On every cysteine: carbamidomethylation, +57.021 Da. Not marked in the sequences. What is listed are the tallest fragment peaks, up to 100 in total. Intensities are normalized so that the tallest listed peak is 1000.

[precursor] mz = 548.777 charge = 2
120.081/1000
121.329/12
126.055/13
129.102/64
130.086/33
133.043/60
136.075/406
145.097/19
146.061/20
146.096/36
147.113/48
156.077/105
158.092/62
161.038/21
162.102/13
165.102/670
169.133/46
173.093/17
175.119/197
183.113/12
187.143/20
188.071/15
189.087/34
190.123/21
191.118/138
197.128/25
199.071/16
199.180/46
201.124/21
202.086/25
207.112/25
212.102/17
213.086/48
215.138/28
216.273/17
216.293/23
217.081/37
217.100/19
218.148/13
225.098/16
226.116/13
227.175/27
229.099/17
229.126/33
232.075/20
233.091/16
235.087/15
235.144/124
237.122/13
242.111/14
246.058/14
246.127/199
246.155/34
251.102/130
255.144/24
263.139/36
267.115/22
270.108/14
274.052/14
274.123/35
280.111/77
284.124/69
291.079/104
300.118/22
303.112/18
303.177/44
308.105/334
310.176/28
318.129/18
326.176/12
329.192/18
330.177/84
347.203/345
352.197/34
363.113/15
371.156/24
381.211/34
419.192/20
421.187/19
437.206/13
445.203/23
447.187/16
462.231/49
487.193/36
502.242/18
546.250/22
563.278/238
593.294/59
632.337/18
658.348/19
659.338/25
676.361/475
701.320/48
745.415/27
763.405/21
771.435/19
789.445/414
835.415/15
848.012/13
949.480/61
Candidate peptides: {"FCIITDTAR": "confident, 99%"}
Modified residues: only the fixed ones
Molecular formula: C47H77N13O15S
Monoisotopic mass: 1095.5383 Da
Matched intensity: 57%
Bonds covered: 8 of 8
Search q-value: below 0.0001
Protein match: Probable alcohol dehydrogenase (PMI0657, B4ESZ6)
Taxon: Proteus mirabilis
Observed mass: 1095.539 Da
Assigned peaks: 120.081 F immonium | 133.043 C(cam) immonium | 145.097 int TA-CO | 158.092 y1-NH3 | 173.093 int TA | 175.119 y1 | 187.143 int IT-CO | 189.087 int TD-CO | 197.128 int IT-H2O | 199.071 int TD-H2O | 199.180 int II-CO | 215.138 int IT | 217.081 int TD | 227.175 int II | 229.126 y2-NH3 | 246.127 int CI-CO | 246.155 y2 | 274.123 int CI | 280.111 a2 | 300.118 int TDT-H2O | 308.105 b2 | 318.129 int TDT | 329.192 y3-H2O | 330.177 y3-NH3 | 347.203 y3 | 421.187 b3 | 445.203 y4-NH3 | 462.231 y4 | 546.250 y5-NH3 | 563.278 y5 | 658.348 y6-H2O | 659.338 y6-NH3 | 676.361 y6 | 771.435 y7-H2O | 789.445 y7 | 949.480 y8

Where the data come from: The study covers Candida albicans and Proteus mirabilis HI4320. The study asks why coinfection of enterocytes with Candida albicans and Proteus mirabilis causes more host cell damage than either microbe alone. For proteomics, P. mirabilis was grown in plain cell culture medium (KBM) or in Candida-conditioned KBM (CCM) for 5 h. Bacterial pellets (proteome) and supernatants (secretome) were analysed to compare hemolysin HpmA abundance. The sample: strain: HI4320; medium: KBM cell culture medium; treatment: none (unconditioned medium); time: 5 h. Protease: trypsin. Instrument used: Q Exactive HF.